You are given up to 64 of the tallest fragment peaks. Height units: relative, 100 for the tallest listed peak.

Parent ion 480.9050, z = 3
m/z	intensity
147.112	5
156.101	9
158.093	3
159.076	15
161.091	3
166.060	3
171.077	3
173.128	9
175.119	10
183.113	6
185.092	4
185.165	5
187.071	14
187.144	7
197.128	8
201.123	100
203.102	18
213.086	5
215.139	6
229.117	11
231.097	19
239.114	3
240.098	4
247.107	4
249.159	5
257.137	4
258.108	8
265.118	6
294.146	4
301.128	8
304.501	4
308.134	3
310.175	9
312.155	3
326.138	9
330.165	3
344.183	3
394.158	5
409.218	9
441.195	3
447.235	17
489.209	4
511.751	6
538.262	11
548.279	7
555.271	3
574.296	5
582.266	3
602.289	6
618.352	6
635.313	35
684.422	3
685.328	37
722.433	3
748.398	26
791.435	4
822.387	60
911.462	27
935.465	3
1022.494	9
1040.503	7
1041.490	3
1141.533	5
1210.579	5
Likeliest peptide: ADLTEYLSTHYK (confidence 99%)
Modified residues: none; Chemical formula: C65H97N15O22; Precursor error: -0.1 ppm; Source protein: Cytochrome b-c1 complex subunit 1, mitochondrial (UQCRC1, P31930); Observed mass: 1439.693 Da; Residues whose order the peaks leave open: L3-T4
Peak labels:
147.112	y1
159.076	a2
187.071	b2
310.175	y2
312.155	internal DLT-18
330.165	internal DLT
344.183	internal LTE
394.158	internal TEY
447.235	y3
489.209	internal STHY
511.751	y8-18^2
548.279	y4
635.313	y5
685.328	y11^2
748.398	y6
911.462	y7
1022.494	y8-18
1040.503	y8

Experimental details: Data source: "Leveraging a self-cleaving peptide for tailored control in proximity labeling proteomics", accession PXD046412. This one is from Homo sapiens. Sample details: material: cells; extract: streptavidin pull-down of biotinylated proteins. Digestion of the proteins employed trypsin. For these measurements the instrument was Q Exactive HF. Peaks come from MaxQuant's processed lists, in which most multiply charged fragments are given as 1+.